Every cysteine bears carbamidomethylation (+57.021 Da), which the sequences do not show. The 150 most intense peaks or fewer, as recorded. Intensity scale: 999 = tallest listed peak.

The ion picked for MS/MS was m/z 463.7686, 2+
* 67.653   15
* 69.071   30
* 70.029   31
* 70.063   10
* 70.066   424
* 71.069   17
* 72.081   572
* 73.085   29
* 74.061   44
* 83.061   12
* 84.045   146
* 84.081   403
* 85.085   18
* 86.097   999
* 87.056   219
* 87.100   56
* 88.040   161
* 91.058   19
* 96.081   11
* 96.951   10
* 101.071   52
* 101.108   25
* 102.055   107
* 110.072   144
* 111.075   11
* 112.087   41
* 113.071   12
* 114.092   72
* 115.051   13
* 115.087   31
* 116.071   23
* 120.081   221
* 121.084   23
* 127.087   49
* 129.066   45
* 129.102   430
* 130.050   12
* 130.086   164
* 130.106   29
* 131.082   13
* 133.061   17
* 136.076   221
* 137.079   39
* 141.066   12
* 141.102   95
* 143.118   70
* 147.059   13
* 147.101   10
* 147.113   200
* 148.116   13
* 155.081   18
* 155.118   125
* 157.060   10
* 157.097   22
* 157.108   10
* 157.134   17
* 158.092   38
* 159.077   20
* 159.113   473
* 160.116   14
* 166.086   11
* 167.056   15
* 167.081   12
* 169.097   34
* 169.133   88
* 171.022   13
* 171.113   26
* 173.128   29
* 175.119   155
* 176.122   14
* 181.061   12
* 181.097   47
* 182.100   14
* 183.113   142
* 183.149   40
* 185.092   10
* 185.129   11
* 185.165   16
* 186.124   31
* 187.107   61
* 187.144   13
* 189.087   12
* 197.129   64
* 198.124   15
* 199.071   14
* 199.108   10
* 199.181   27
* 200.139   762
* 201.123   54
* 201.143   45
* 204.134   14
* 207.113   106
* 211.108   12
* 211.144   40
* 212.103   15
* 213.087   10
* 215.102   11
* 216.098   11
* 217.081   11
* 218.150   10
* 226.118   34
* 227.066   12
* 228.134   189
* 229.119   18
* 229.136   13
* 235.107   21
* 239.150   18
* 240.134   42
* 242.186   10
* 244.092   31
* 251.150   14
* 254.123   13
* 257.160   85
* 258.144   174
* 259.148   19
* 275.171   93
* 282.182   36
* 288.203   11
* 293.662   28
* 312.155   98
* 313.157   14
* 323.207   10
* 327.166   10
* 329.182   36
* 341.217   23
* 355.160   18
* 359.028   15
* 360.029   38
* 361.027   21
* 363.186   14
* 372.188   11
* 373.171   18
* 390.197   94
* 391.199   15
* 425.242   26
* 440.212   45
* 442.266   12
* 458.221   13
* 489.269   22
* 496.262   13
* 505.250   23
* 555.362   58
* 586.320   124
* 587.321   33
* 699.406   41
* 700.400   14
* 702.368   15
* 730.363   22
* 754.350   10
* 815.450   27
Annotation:
m/z 147.113: y(1) +K
m/z 275.171: y(2) +Q
m/z 390.197: y(3) +D
m/z 489.269: y(4) +V
m/z 586.320: y(5) +P
m/z 293.662: y(5)++
m/z 699.406: y(6) +L
m/z 228.134: b(2) +NI
m/z 341.217: b(3) +L
m/z 129.102: y(1)-H2O
m/z 130.086: y(1)-NH3
m/z 257.160: y(2)-H2O
m/z 258.144: y(2)-NH3
m/z 372.188: y(3)-H2O
m/z 373.171: y(3)-NH3
m/z 211.108: b(2)-NH3
m/z 323.207: b(3)-H2O
m/z 87.056: a(1)
m/z 200.139: a(2)
m/z 169.133: internal PV-CO
m/z 183.149: internal LP-CO
m/z 187.107: internal VD-CO
m/z 197.129: internal PV
m/z 211.144: internal LP
m/z 215.102: internal VD
m/z 216.098: internal DQ-CO
m/z 244.092: internal DQ
m/z 312.155: internal PVD
m/z 425.242: internal LPVD
m/z 440.212: internal PVDQ
m/z 70.066: P immonium
m/z 72.081: V immonium
m/z 84.045: Q-NH3 immonium
m/z 84.081: K-NH3 immonium
m/z 86.097: L/I immonium
m/z 88.040: D immonium
m/z 101.071: Q immonium
m/z 101.108: K immonium
m/z 71.069: P immonium iso1
m/z 73.085: V immonium iso1
m/z 85.085: K-NH3 immonium iso1
m/z 87.100: L/I immonium iso1
m/z 130.106: y(1)-H2O iso1
m/z 148.116: y(1) iso1
m/z 201.143: a(2) iso1
m/z 229.136: b(2) iso1
m/z 259.148: y(2)-NH3 iso1
m/z 313.157: internal PVD iso1
m/z 391.199: y(3) iso1
m/z 587.321: y(5) iso1
Rank 1: NILPVDQK
Conf.: secure
Mods: none
Monoisotopic mass: 925.5233 Da
Cleavages seen: 6 of 7

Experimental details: The proteins were cleaved with trypsin. Fragmentation was done with HCD.